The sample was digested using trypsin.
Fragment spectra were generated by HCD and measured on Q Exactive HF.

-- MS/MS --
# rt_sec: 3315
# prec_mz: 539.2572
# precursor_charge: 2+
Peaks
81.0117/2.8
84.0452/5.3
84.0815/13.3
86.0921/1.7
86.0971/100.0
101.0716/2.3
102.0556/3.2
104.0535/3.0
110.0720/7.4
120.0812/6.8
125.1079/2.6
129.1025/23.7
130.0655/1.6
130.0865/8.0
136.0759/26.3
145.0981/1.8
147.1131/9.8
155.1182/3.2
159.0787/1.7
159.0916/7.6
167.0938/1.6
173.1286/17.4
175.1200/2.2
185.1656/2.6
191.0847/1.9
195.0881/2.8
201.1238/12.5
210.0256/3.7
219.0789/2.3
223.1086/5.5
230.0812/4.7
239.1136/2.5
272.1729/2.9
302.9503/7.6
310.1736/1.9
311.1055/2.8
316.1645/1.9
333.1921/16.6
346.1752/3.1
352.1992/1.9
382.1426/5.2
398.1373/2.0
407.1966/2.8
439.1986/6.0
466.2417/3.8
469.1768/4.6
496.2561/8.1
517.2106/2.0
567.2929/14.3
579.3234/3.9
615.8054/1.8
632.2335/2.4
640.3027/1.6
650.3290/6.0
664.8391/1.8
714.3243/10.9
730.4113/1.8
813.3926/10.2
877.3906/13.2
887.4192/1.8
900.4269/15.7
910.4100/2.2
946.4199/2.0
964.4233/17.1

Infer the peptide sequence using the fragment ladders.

Precursor m/z = 539.2572, charge = 2+, neutral mass = 1076.500 Da.

y ladder as read from the C-terminus, with water plus a proton (19.018) as the base:
y1 147.1131: +128.0953 = K
y2 333.1921: +186.0790 = W
y3 496.2561: +163.0640 = Y
y4 567.2929: +71.0368 = A
y5 714.3243: +147.0314 = M(+15.99)
y6 877.3906: +163.0663 = Y
y7 964.4233: +87.0327 = S
Difference between MH+ and the last y ion: 113.08 = L/I

Peptide: LSYM[+15.9949]AYWK | calculated mass: 1076.500 Da. The ladders do not distinguish L from I.

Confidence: 99%
Ion assignments:
84.08  imm. K-NH3
86.10  imm. L/I
104.05  imm. M
129.10  y1-H2O
130.09  y1-NH3
136.08  imm. Y
147.11  y1
159.09  imm. W
173.13  a2
191.08  int(M[+15.9949]A-CO)
201.12  b2
219.08  int(M[+15.9949]A)
311.11  int(YM[+15.9949])
316.16  y2-NH3
333.19  y2
346.18  b3-H2O
382.14  int(YM[+15.9949]A)
398.14  int(SYM[+15.9949])
439.20  y6++
469.18  int(SYM[+15.9949]A)
496.26  y3
567.29  y4
650.33  y5-CH4SO
714.32  y5
813.39  y6-CH4SO
877.39  y6
900.43  y7-CH4SO
946.42  y7-H2O
964.42  y7